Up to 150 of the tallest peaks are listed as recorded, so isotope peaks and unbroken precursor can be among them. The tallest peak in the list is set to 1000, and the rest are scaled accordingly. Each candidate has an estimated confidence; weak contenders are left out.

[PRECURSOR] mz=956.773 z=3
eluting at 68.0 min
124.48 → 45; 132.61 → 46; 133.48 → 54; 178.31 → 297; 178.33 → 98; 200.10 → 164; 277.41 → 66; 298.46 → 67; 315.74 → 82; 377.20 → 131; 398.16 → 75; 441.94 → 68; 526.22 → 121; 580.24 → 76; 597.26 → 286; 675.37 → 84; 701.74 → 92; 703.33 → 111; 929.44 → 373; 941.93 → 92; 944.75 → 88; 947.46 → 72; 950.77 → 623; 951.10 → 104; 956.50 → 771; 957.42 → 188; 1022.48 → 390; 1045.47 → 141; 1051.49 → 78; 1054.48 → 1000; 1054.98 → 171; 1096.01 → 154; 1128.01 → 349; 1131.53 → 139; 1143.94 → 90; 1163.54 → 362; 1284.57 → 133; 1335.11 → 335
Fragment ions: [(377.20, "y3+"), (675.37, "y7+"), (1051.49, "y10+"), (941.93, "y16++"), (1054.48, "y18++"), (1128.01, "y19++"), (1163.54, "y20++"), (1284.57, "y23++"), (1335.11, "y24++"), (200.10, "b2+"), (1022.48, "y18-CH4SO++"), (1045.47, "y18-H2O++"), (1096.01, "y19-CH4SO++"), (1131.53, "y20-CH4SO++"), (398.16, "b5-NH3+"), (526.22, "b6-NH3+"), (597.26, "b7-NH3+"), (950.77, "precursor-H2O+++"), (951.10, "precursor-H2O+++ M+1"), (1054.98, "y18++ M+1")]
Likeliest peptide: QATGGQAFPQM[Oxidation]VFDHWQTM[Oxidation]GGAITEK
Probability: 0.90
Monoisotopic mass: 2867.3007 Da; Intensity explained: 65%; Bond coverage: 9 of 25; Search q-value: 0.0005; Precursor neutral mass: 2867.297 Da

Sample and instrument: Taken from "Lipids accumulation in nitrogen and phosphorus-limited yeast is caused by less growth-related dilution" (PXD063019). The study covers Yarrowia lipolytica and Rhodotorula toruloides. The peptides result from digestion with trypsin. The technique used to fragment the peptides was HCD.